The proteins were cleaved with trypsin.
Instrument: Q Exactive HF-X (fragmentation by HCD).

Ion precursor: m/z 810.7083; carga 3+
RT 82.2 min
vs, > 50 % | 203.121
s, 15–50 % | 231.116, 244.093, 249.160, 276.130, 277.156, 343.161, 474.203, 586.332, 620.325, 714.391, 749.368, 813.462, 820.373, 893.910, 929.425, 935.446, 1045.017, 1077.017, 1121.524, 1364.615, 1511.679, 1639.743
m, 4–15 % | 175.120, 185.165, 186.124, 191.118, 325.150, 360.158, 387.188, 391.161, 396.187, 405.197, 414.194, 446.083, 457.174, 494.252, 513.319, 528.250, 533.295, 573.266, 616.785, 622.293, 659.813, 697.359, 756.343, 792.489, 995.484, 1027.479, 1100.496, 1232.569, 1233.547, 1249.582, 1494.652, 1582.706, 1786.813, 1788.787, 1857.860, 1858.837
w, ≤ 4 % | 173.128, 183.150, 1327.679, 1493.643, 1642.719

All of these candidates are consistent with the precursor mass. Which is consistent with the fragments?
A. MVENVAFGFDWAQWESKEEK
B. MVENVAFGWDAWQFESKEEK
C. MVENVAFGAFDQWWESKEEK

Option C. Looking at matched b and y ions, we get 18 for A, 16 for B and 22 for C.

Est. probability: 99%
Assignments:
203.121 a2+
231.116 b2+
244.093 EN internal
325.150 VEN-H2O internal
343.161 VEN internal
360.158 b3+
387.188 y3-H2O+
391.161 FDQ internal
405.197 y3+
457.174 b4-NH3+
474.203 b4+
533.295 y4+
573.266 b5+
616.785 y9-NH3++
620.325 y5+
749.368 y6+
756.343 y11++
820.373 y13++
893.910 y14++
929.425 y15++
935.446 y7+
1027.479 y17-NH3++
1100.496 y18++
1121.524 y8+
1232.569 y9-NH3+
1249.582 y9+
1364.615 y10+
1494.652 y11-NH3+
1511.679 y11+
1582.706 y12+
1639.743 y13+
1786.813 y14+
1857.860 y15+